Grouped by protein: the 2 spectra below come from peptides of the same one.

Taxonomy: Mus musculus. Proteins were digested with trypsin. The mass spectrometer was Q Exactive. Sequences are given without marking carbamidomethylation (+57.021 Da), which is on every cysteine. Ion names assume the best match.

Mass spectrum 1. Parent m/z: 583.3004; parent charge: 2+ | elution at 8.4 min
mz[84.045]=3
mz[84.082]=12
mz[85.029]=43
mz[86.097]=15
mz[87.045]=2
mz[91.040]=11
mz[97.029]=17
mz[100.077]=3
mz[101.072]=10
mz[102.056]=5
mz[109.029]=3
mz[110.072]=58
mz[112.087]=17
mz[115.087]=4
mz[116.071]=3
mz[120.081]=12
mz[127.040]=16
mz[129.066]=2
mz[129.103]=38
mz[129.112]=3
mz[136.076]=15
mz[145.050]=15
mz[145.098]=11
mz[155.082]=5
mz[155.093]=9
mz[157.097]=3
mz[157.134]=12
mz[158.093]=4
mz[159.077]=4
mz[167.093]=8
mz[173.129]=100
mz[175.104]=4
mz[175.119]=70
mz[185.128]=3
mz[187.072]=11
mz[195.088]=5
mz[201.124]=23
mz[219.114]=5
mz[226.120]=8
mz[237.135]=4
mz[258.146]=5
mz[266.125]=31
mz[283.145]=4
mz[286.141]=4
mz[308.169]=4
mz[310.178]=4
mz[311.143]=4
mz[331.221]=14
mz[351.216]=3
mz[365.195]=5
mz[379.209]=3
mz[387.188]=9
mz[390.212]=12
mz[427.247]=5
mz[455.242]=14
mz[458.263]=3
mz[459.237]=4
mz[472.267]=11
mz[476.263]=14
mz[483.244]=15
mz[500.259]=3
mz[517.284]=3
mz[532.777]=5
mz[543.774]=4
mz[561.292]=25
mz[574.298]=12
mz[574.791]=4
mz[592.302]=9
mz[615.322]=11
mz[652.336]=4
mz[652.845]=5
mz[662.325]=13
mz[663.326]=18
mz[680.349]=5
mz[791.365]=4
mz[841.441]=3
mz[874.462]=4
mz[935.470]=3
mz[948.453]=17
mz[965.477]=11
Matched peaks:
175.119 → y1
331.221 → y2
517.284 → y4
680.349 → y5
390.212 → y6++
965.477 → y8
483.244 → y8++
532.777 → y9++
201.124 → b2
258.146 → b3
387.188 → b4
158.093 → y1-NH3
500.259 → y4-NH3
663.326 → y5-NH3
948.453 → y8-NH3
173.129 → a2
574.298 → precursor-H2O++
574.791 → precursor-NH3++
286.141 → int. VGE
84.045 → imm E-H2O
102.056 → imm E
112.087 → imm R-NH3
136.076 → imm Y
Possible peptides:
* TVGEVYGERR - high

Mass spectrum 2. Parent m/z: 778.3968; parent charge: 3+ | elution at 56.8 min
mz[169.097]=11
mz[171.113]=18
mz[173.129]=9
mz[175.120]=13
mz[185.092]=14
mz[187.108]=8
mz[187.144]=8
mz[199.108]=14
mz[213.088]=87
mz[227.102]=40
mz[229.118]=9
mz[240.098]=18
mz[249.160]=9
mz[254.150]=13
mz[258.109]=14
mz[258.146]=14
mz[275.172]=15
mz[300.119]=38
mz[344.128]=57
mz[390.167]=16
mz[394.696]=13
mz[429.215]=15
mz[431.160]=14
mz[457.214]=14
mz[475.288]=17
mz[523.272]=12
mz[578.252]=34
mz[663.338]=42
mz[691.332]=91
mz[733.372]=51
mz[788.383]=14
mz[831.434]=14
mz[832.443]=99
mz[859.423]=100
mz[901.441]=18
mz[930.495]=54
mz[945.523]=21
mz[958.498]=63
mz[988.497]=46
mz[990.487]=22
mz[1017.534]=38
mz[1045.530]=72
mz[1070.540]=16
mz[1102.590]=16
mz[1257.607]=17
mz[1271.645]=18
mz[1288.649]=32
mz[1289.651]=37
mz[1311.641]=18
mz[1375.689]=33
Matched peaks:
275.172 → y2
475.288 → y4
733.372 → y6
832.443 → y7
945.523 → y8
1288.649 → y11
1375.689 → y12
578.252 → b4
691.332 → b5
788.383 → b6
394.696 → b6++
859.423 → b7
958.498 → b8
1045.530 → b9
523.272 → b9++
1257.607 → b11
258.146 → y2-NH3
663.338 → a5
831.434 → a7
930.495 → a8
1017.534 → a9
169.097 → int. PA
171.113 → int. AV
185.092 → int. SP
187.108 → int. VS
213.088 → int. PD
229.118 → int. VE
300.119 → int. SPD
344.128 → int. PDM
431.160 → int. SPDM
457.214 → int. PDMI
1289.651 → y11 iso1
Possible peptides:
* RNFCLPAVSPDMIVEESLQK - high

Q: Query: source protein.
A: Choline transporter-like protein 4 (Slc44a4, Q91VA1).

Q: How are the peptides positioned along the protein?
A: TVGEVYGERR (133-142), RNFCLPAVSPDMIVEESLQK (142-161).

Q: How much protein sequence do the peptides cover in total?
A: Residues covered: 29; residues in the protein: 707; coverage: 4%.